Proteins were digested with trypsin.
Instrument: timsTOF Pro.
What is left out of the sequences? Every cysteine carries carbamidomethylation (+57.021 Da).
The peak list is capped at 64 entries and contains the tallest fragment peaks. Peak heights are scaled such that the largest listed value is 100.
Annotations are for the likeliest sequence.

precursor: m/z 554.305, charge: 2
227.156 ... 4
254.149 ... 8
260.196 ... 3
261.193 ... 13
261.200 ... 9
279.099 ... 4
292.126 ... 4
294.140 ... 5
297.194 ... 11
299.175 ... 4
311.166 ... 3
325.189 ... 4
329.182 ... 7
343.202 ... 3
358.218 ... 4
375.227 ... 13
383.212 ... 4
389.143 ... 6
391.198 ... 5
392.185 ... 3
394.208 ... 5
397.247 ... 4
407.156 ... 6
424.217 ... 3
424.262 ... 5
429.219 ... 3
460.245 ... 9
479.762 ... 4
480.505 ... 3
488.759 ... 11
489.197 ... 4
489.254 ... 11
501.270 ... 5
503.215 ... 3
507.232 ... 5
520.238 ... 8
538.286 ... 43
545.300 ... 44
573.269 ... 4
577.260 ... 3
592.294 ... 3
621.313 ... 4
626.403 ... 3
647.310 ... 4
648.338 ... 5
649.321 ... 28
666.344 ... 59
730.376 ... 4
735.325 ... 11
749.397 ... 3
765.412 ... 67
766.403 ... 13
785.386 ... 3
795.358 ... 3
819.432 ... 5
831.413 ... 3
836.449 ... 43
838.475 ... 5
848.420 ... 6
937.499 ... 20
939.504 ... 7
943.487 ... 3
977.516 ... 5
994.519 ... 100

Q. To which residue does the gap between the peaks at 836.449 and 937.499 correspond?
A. Difference 101.050, in line with threonine (T) (residue mass 101.048).

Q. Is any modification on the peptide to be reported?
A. No, nothing to report.

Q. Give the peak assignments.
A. 254.149 (b3-H2O), 260.196 (y2), 279.099 (YD internal), 325.189 (b4-H2O), 329.182 (GTAV internal), 343.202 (b4), 375.227 (y3), 383.212 (y6(2+)), 391.198 (VQY internal), 407.156 (QYD internal), 460.245 (y8-H2O(2+)), 488.759 (y9-H2O(2+)), 489.254 (y9-NH3(2+)), 520.238 (QYDL internal), 538.286 (y4), 545.300 (precursor-H2O(2+)), 648.338 (y5-H2O), 649.321 (y5-NH3), 666.344 (y5), 765.412 (y6), 819.432 (y7-NH3), 836.449 (y7), 848.420 (b8), 937.499 (y8), 943.487 (b9-H2O), 994.519 (y9)

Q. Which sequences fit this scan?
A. IGTAVQYDLK - very strong, 99%

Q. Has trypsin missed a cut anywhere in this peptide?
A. No.

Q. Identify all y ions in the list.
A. y2, y3, y4, y5, y6, y7, y8 and y9.

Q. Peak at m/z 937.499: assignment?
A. m/z 937.499 represents y8, namely the last 8 residues (TAVQYDLK), charge 1+.